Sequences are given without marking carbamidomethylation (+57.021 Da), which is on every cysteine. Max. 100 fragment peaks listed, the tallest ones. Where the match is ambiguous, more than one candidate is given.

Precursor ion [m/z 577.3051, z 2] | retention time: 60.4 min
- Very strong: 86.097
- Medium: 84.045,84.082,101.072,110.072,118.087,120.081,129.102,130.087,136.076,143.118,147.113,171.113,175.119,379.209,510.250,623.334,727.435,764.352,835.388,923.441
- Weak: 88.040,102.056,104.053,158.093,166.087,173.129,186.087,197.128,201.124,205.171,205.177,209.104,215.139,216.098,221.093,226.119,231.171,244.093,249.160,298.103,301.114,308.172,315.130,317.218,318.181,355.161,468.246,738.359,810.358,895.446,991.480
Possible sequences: {"VAHAMIDQGLV": "99%"}
PTMs: none
Precursor mass error: -0.4 ppm
Intensity explained: 65%
Bonds covered: 8 of 10
Precursor neutral mass: 1152.596 Da
Order not shown by the fragments: V1-A2, Q8-G9
Explained peaks:
118.087 → y1
231.171 → y2
171.113 → b2
308.172 → b3
379.209 → b4
510.250 → b5
623.334 → b6
738.359 → b7
923.441 → b9
143.118 → a2
895.446 → a9
158.093 → internal-QG-CO
186.087 → internal-QG
209.104 → internal-AH
216.098 → internal-DQ-CO
244.093 → internal-DQ
301.114 → internal-DQG
84.045 → immonium Q-NH3
86.097 → immonium L/I
88.040 → immonium D
101.072 → immonium Q
104.053 → immonium M
110.072 → immonium H

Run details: Cleavage enzyme: trypsin. Instrument = Q Exactive.